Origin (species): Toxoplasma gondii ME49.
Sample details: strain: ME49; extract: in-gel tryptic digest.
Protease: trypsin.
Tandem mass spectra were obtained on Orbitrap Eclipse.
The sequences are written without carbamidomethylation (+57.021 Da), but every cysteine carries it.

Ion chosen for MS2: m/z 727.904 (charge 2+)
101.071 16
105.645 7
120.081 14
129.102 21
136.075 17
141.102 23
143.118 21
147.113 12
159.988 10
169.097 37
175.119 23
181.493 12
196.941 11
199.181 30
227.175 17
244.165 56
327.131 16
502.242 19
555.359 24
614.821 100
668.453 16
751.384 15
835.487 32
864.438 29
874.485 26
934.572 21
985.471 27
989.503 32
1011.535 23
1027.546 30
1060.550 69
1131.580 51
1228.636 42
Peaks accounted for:
m/z 614.82: y11^2
m/z 1060.55: y9
m/z 244.17: y2
m/z 1131.58: y10
m/z 1228.64: y11
m/z 169.10: int PA
m/z 989.50: y8
m/z 199.18: a2
m/z 874.49: y7
m/z 141.10: int PA-28
m/z 129.10: y1-18
m/z 227.18: b2
m/z 101.07: imm Q
m/z 120.08: imm F
m/z 147.11: y1
Best candidate: LLPAADFQQNLPK
Chance of being right: 99%
PTMs: none; Monoisotopic mass: 1453.7929 Da; Matched intensity: 61%; Backbone bonds with an ion: 7 of 12; Organism: Toxoplasma gondii